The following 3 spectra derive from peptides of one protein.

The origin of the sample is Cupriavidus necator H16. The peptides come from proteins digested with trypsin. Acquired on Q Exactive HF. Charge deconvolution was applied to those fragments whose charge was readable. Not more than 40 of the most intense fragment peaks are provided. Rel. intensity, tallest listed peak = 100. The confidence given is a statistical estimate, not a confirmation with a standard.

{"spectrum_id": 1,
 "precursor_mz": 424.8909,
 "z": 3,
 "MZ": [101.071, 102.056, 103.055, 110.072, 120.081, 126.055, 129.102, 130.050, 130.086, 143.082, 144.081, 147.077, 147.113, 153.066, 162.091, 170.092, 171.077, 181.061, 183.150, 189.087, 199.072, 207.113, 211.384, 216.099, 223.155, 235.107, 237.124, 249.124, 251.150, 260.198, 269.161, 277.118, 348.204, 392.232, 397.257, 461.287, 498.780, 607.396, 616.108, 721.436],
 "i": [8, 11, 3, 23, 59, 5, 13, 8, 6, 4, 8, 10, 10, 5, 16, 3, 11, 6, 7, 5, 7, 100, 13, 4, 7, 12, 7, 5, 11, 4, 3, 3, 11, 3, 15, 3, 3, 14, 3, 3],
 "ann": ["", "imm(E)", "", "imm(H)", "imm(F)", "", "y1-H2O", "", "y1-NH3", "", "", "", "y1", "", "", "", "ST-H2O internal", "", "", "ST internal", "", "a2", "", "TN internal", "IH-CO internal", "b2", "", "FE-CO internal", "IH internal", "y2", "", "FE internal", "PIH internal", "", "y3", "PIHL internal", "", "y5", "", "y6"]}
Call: SFESTNPIHLK, 0.99

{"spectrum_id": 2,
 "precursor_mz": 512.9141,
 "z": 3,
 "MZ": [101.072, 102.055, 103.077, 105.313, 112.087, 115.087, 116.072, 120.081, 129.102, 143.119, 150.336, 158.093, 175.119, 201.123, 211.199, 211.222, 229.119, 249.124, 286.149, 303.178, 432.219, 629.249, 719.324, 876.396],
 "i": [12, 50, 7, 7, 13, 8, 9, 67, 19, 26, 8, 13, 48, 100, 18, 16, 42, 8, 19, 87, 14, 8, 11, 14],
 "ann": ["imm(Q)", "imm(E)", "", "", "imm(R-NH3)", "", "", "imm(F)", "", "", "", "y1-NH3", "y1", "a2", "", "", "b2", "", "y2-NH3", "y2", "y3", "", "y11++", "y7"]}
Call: VEEFRDESIEQR, 0.99

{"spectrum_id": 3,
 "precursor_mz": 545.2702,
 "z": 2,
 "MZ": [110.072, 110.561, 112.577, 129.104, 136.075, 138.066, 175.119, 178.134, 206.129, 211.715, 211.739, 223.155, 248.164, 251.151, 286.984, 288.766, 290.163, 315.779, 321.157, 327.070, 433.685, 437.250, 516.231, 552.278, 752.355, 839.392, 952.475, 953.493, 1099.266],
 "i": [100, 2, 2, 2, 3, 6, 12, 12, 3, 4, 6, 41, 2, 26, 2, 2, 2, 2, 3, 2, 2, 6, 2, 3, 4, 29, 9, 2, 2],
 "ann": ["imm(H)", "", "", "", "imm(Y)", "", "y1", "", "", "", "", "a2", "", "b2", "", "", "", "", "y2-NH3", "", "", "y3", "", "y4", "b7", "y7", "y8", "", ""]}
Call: HLSAEDVYR, 0.99

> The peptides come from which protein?
Ferric uptake regulation protein (fur, Q0K502).

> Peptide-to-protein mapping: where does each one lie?
SFESTNPIHLK (8-18), HLSAEDVYR (42-50), VEEFRDESIEQR (108-119).

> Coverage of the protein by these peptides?
That is 32 of 162 residues, so 20%.